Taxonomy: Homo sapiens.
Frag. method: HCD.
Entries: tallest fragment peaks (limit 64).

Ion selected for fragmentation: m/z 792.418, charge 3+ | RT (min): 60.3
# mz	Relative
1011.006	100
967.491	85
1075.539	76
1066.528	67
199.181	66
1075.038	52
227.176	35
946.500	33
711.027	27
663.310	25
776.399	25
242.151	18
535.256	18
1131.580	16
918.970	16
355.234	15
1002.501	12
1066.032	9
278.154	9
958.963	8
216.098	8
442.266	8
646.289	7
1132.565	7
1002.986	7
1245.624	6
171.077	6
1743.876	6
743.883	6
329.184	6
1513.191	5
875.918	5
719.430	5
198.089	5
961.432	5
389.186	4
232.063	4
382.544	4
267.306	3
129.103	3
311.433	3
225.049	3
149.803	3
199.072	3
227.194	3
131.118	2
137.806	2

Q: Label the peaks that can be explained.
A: 1011.006 y17++, 967.491 y16++, 1075.539 y9, 1066.528 y18-NH3++, 199.181 a2, 1075.038 y18++, 227.176 b2, 946.500 y8, 663.310 y5, 776.399 y6, 242.151 internal LQ, 535.256 y4, 1131.580 y19++, 918.970 y15++, 355.234 b3, 1002.501 y17-NH3++, 1066.032 y18-H2O++, 278.154 y2, 216.098 internal QS, 442.266 b4, 646.289 y5-NH3, 743.883 b13++, 329.184 internal LQS, 198.089 internal QS-H2O, 389.186 y3-NH3, 129.103 y1-H2O

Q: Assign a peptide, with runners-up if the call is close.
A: ILQSPSFREELEGLIQEQMK
Estimated confidence: confident, 99%

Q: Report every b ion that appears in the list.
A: b2, b3, b4 and b13.

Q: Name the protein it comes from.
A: Beta-adducin (ADD2, P35612), residues 57 to 76.

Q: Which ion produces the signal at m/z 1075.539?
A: At m/z 1075.539: y9, corresponding to the last 9 residues (EGLIQEQMK), charge 1+.